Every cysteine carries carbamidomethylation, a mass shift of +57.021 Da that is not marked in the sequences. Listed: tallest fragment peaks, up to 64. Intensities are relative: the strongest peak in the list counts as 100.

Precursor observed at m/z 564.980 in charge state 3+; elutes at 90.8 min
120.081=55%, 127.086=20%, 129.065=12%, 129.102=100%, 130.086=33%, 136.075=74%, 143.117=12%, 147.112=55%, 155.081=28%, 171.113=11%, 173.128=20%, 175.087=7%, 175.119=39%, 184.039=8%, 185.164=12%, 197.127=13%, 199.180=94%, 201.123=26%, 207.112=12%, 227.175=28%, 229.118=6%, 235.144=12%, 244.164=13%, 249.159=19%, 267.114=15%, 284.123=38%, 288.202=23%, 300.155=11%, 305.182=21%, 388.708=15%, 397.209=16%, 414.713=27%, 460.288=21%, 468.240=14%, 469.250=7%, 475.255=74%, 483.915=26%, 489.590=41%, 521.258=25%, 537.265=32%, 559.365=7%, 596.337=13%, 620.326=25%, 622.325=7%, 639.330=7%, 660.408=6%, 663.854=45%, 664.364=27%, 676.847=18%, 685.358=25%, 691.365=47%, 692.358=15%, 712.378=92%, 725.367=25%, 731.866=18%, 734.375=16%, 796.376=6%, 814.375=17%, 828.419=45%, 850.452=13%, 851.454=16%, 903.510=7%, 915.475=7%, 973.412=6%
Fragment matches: 147.112: y(1) +K, 305.182: y(3) +GT, 521.258: y(5) +SE, 620.326: y(6) +V, 691.365: y(7) +A, 828.419: y(8) +H, 414.713: y(8)(2+), 663.854: y(13)(2+), 712.378: y(14)(2+) +P, 475.255: y(14)(3+), 130.086: y(1)-NH3, 129.102: a(1), 284.123: internal PGE, 300.155: internal GEL, 397.209: internal LPGE, 596.337: internal PGELAK
Best match: (+43.01)-LLPGELAKHAVSEGTK (0.99)
Mods: carbamylation on the N-terminus
Monoisotopic mass: 1691.9206 Da
Neutral mass: 1691.918 Da
Stretches of unproven order: L1-L2, G4-K8, S12-E13, G14-T15

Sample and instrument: Biological source: Homo sapiens. Sample conditions: material: saphenous vein tissue; clinical group: normal saphenous vein; extract: 4 M guanidine hydrochloride extract. Fragmentation method: HCD.